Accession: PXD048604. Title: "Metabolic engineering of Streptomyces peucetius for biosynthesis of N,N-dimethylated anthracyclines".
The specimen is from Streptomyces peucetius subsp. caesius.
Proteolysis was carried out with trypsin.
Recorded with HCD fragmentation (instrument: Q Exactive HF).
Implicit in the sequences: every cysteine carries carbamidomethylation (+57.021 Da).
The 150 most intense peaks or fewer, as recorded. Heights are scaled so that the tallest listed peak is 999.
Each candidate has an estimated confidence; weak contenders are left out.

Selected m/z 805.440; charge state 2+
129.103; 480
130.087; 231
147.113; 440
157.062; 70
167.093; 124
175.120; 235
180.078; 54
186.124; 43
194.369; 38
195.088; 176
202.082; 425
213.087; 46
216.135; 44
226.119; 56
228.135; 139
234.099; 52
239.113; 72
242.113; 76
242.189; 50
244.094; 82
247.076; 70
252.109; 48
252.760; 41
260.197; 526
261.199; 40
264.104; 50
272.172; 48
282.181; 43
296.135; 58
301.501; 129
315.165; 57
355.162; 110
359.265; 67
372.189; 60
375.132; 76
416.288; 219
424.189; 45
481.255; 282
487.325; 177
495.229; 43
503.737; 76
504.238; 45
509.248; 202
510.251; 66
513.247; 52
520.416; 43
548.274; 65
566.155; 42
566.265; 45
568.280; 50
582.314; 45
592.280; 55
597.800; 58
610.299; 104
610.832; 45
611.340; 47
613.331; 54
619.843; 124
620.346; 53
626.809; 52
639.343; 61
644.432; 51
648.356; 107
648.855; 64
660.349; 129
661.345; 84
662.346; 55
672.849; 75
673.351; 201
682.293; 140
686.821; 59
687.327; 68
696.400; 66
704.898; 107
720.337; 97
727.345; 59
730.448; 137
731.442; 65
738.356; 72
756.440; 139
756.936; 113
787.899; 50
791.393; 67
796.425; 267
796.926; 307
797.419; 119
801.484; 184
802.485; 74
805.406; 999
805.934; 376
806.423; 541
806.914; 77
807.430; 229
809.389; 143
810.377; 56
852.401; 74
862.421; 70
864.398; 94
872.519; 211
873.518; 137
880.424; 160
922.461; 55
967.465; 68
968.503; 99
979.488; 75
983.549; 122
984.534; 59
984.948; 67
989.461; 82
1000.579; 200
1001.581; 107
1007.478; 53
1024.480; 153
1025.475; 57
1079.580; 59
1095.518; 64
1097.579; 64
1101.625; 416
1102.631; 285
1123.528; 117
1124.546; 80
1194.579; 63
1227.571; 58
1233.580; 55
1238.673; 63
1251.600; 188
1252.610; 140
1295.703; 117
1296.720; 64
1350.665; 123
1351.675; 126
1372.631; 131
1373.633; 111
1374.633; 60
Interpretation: SNIGHTQAASGVAGVIK (near certain)
Formula: C68H116N22O23 | Theoretical neutral mass: 1608.8584 Da | Share of listed intensity explained: 57% | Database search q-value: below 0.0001 | Measured neutral mass: 1608.865 Da
Peaks accounted for:
y1: 147.113
y2: 260.197
y3: 359.265
y4: 416.288
y5: 487.325
y8: 730.448
y9: 801.484
y10: 872.519
y11: 1000.579
y12: 1101.625
y13: 1238.673
y13²⁺: 619.843
y14: 1295.703
y14²⁺: 648.356
y15²⁺: 704.898
b2: 202.082
b3: 315.165
b4: 372.189
b5: 509.248
b6: 610.299
b7: 738.356
b8: 809.389
b9: 880.424
b10: 967.465
b11: 1024.480
b12: 1123.528
b13: 1194.579
b13²⁺: 597.800
b14: 1251.600
b15: 1350.665
y1-H2O: 129.103
y1-NH3: 130.087
y11-NH3: 983.549
y13-H2O²⁺: 610.832
y13-NH3²⁺: 611.340
y14-H2O²⁺: 639.343
b4-NH3: 355.162
b6-H2O: 592.280
b7-H2O: 720.337
b8-H2O: 791.393
b9-H2O: 862.421
b11-H2O²⁺: 503.737
b14-H2O: 1233.580
a5: 481.255
precursor-H2O²⁺: 796.425
precursor-NH3²⁺: 796.926
int. GH-CO: 167.093
int. GH: 195.088
int. NI: 228.135
int. HT: 239.113
int. GHT: 296.135
y2 M+1: 261.199
b11-H2O²⁺ M+1: 504.238
b5 M+1: 510.251
y13²⁺ M+1: 620.346
y14²⁺ M+1: 648.855
y9 M+1: 802.485
y10 M+1: 873.518
y11 M+1: 1001.581
b11 M+1: 1025.475
y12 M+1: 1102.631
b14 M+1: 1252.610
b15 M+1: 1351.675